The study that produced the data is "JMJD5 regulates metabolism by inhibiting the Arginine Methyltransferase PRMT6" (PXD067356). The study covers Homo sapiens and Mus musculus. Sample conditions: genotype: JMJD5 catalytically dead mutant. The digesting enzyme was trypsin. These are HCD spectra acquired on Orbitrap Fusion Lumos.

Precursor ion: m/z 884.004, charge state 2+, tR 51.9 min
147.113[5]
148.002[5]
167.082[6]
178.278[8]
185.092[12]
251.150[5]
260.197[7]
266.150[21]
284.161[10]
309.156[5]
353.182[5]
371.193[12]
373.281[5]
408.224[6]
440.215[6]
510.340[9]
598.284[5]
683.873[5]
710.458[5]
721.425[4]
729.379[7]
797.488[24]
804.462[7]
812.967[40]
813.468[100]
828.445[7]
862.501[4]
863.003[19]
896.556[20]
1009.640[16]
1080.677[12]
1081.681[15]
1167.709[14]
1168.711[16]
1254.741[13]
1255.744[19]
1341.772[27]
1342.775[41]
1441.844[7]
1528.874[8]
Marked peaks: 147.11 is y1, 260.20 is y2, 266.15 is internal PSV-H2O, 284.16 is internal PSV, 309.16 is b3-H2O, 371.19 is internal PSVS, 373.28 is y3, 408.22 is b4-H2O, 510.34 is y4, 710.46 is y6, 797.49 is y7, 812.97 is y16^2, 896.56 is y8, 1009.64 is y9, 1080.68 is y10, 1081.68 is y10 isotope, 1167.71 is y11, 1168.71 is y11 isotope, 1254.74 is y12, 1255.74 is y12 isotope, 1341.77 is y13, 1342.78 is y13 isotope
Sequences that fit:
1) [Carbamyl]-VPSVSSSALVSSLHLLK (0.90)
Mods: carbamylation on the N-terminus; Theoretical neutral mass: 1765.9938 Da; Cleavages seen: 13 of 16; Measured neutral mass: 1765.993 Da; Residues the ladder does not order: P2-V4, S12-L13